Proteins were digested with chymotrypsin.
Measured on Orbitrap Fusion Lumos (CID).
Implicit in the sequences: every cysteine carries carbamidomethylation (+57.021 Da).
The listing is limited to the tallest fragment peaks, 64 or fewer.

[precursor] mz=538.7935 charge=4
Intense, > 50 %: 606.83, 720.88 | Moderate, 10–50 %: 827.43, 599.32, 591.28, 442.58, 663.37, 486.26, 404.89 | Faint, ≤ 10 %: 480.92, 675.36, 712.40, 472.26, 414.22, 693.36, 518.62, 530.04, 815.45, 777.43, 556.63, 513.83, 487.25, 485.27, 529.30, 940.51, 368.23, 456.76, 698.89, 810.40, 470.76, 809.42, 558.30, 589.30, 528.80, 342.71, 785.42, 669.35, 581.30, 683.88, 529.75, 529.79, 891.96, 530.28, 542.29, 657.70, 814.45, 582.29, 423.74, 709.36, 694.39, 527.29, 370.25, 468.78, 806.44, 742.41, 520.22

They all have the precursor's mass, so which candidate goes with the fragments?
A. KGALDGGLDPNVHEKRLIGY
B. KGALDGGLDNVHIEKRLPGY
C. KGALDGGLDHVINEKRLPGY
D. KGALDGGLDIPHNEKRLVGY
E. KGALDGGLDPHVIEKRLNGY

Final answer: D, KGALDGGLDIPHNEKRLVGY. Counting the matched b and y ions gives 17 for A, 18 for B, 17 for C, 24 for D and 17 for E.

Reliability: secure
Interpreted peaks: 368.23 = y6²⁺, 558.30 = y9²⁺ +HNE, 606.83 = y10²⁺ +P, 404.89 = y10³⁺, 663.37 = y11²⁺ +I, 442.58 = y11³⁺, 720.88 = y12²⁺ +D, 480.92 = y12³⁺, 777.43 = y13²⁺ +L, 518.62 = y13³⁺, 556.63 = y15³⁺ +GG, 891.96 = y16²⁺ +D, 675.36 = y19³⁺ +GAL, 370.25 = b4, 485.27 = b5 +D, 542.29 = b6 +G, 599.32 = b7 +G, 712.40 = b8 +L, 827.43 = b9 +D, 414.22 = b9²⁺, 940.51 = b10 +I, 470.76 = b10²⁺, 709.36 = b14²⁺, 657.70 = b19³⁺, 581.30 = b7-H2O, 582.29 = b7-NH3, 694.39 = b8-H2O, 809.42 = b9-H2O, 810.40 = b9-NH3